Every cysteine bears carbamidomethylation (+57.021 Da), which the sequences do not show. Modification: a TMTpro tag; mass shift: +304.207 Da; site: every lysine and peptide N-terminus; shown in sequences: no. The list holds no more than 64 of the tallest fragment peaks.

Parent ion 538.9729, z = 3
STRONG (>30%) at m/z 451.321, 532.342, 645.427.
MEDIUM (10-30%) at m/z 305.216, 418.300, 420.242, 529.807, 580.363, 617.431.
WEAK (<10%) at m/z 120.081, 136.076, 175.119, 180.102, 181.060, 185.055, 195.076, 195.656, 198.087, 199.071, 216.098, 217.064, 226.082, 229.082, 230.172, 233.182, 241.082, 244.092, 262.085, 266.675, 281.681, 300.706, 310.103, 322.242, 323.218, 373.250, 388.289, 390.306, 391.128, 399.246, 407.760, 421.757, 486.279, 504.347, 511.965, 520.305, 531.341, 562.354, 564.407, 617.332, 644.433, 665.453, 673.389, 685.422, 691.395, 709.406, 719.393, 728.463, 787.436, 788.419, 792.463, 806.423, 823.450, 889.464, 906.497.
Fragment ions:
- y1, 451.321
- y2, 580.363
- y3, 709.406
- y4, 823.450
- b1, 418.300
- b2, 532.342
- b3, 645.427
- b4, 792.463
- b5, 906.497
- y2-H2O, 562.354
- y2-H2O++, 281.681
- y3-H2O, 691.395
- y4-NH3, 806.423
- b4-CH4SO, 728.463
- a1, 390.306
- a2, 504.347
- a3, 617.431
- internal NE-CO, 216.098
- internal NE-H2O, 226.082
- internal NE, 244.092
- internal M[Oxidation]N, 262.085
- internal M[Oxidation]NE, 391.128
- tag ion, 305.216
Interpretation: INIM[Oxidation]NEEK
ID confidence: 99%
Close rivals: nothing close
Modified residues: oxidation on M4; Precursor mass error: +1.5 ppm; Cleavages seen: 7 of 7; Species: Homo sapiens; Precursor neutral mass: 1613.897 Da; Residues the ladder does not order: none

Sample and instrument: The origin of the sample is Homo sapiens. Recorded for this sample: material: cells. Digestion: trypsin. The data were collected using HCD fragmentation.